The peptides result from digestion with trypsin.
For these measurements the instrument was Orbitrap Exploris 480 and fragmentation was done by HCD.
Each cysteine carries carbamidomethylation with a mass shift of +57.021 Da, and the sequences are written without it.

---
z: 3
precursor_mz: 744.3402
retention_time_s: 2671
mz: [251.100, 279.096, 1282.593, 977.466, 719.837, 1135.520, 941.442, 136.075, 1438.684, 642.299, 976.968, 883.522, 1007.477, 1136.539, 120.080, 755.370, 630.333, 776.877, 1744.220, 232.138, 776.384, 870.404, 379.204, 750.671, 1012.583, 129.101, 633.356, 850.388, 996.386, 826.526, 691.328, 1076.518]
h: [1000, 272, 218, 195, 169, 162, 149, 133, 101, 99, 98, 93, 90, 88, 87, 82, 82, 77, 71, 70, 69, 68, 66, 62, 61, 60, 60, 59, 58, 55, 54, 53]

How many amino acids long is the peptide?
Length: 21 residues.

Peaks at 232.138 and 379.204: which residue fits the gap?
Taking the difference yields 147.066, in agreement with phenylalanine (F), residue mass 147.068.

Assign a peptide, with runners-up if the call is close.
DYAGGTDLGVFGAHDNVYFGR
Assignment confidence: 99%
Also possible: none found

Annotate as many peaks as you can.
- Imm-F, 120.080
- Imm-Y, 136.075
- y2, 232.138
- a2, 251.100
- b2, 279.096
- y3, 379.204
- y12^2, 691.328
- y13^2, 719.837
- y6, 755.370
- y14^2, 776.384
- y7, 870.404
- y18^2, 941.442
- y19^2, 976.968
- y19^2 13C, 977.466
- y8, 1007.477
- y10, 1135.520
- y11, 1282.593
- y13, 1438.684

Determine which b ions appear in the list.
b2.